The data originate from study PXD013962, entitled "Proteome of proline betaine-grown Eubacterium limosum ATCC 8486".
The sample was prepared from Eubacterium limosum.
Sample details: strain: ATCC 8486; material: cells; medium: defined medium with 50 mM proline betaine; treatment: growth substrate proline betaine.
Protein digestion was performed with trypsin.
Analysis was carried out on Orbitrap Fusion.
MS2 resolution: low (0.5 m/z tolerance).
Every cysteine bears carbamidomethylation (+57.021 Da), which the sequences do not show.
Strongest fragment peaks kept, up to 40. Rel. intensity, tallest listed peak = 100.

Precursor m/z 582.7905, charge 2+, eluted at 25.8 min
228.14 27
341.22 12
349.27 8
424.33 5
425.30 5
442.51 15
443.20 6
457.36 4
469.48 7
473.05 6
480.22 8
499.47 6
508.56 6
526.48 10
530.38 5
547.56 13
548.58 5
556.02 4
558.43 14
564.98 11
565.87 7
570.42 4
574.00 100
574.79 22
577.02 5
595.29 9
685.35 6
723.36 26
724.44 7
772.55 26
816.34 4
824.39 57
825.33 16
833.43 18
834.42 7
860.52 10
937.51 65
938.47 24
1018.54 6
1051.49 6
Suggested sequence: INLTQDMAMK
Assignment confidence: confident
Other candidates: nothing close
PTMs: none; Calculated monoisotopic mass: 1163.5679 Da; Precursor error: -1.2 ppm; Matched intensity: 69%; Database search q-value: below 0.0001; Measured neutral mass: 1163.566 Da
Matched peaks: 574.00 p-H2O^2+, 937.51 y8, 824.39 y7, 228.14 b2, 723.36 y6, 938.47 y8 isotope, 825.33 y7 isotope, 341.22 b3, 526.48 y9^2+, 595.29 y5, 349.27 y3, 480.22 y4, 469.48 y8^2+, 724.44 y6 isotope, 1018.54 b9, 685.35 b6, 1051.49 y9, 425.30 b4-NH3, 424.33 b4-H2O, 816.34 b7, 570.42 b5